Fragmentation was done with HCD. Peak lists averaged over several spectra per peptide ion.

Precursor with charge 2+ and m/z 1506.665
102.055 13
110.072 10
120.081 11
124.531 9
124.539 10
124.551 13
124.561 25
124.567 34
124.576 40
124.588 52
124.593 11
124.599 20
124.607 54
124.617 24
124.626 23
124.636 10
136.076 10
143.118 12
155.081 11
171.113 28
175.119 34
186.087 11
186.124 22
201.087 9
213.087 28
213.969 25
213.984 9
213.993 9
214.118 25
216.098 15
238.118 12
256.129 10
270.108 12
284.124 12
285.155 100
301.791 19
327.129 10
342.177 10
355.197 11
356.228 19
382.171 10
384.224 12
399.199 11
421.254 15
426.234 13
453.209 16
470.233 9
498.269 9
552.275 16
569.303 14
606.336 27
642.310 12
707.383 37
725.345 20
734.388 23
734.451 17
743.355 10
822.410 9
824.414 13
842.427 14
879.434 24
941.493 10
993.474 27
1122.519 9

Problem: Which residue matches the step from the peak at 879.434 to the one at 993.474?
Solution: The distance between the peaks is 114.040, which fits the residue mass of asparagine (N), 114.043.

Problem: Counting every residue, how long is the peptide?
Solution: Number of residues: 30.

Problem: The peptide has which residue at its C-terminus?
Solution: R = arginine.

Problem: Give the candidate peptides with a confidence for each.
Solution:
* PGTVATDTVVNT[Phospho]GAEGGPDAENGDTGQFVR [near certain]

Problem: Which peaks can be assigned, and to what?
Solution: 175.119 [y1]; 421.254 [y3]; 606.336 [y5]; 707.383 [y6]; 822.410 [y7]; 879.434 [y8]; 993.474 [y9]; 1122.519 [y10]; 155.081 [b2]; 256.129 [b3]; 355.197 [b4]; 426.234 [b5]; 642.310 [b7]; 743.355 [b8]; 842.427 [b9]; 941.493 [b10]; 238.118 [b3-H2O]; 725.345 [b8-H2O]; 824.414 [b9-H2O]; 270.108 [int(GPD)]; 284.124 [int(PDA)]; 327.129 [int(GGPD)]; 102.055 [E immonium]; 120.081 [F immonium]

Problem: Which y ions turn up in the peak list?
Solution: y1, y3, y5, y6, y7, y8, y9 and y10.

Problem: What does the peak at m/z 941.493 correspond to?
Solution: m/z 941.493 is identified as b10, representing the first 10 residues (PGTVATDTVV), charge 1+.

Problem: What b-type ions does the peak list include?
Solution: b2, b3, b4, b5, b7, b8, b9 and b10.